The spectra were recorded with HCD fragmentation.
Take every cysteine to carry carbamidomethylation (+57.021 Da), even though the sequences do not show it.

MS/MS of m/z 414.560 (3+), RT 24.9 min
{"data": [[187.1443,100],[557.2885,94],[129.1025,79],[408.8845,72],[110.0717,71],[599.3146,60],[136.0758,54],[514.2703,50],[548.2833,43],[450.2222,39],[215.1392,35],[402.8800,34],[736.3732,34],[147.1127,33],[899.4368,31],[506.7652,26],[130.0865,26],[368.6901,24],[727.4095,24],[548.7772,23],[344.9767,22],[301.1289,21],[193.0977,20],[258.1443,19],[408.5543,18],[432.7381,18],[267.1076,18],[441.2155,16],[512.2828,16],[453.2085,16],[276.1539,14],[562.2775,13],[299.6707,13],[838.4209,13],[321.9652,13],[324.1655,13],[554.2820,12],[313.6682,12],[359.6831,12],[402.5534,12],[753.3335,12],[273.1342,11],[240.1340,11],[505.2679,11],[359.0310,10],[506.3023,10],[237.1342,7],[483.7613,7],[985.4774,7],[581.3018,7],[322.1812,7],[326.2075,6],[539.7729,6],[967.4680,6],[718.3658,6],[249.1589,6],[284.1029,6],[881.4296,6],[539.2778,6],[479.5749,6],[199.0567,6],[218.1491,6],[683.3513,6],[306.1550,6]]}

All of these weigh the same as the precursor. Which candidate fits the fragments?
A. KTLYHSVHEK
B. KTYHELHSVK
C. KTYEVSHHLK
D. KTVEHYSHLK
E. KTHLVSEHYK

Option A. Matched b and y ions stand at 14 for A, 4 for B, 4 for C, 4 for D and 4 for E.

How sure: high
Identified fragments: immonium H 110.07; y1-H2O 129.10; y1-NH3 130.09; immonium Y 136.08; y1 147.11; internal TL-CO 187.14; internal TL 215.14; internal VH 237.13; y2-H2O 258.14; internal HE 267.11; internal YH-CO 273.13; y2 276.15; internal YH 301.13; internal HSV-H2O 306.16; b5-NH3^2 313.67; b5^2 322.18; internal HSV 324.17; b3-NH3 326.21; y6-H2O^2 359.68; y6^2 368.69; p-H2O^3 408.55; p-NH3^3 408.88; y7-H2O^2 441.22; y7^2 450.22; internal SVHE 453.21; b8^2 483.76; b4 506.30; y8^2 506.77; y4 512.28; b9-H2O^2 539.28; b9-NH3^2 539.77; b9^2 548.28; y9-NH3^2 548.78; y9^2 557.29; y5-H2O 581.30; y5 599.31; y6-H2O 718.37; y6 736.37; y7-H2O 881.43; y7 899.44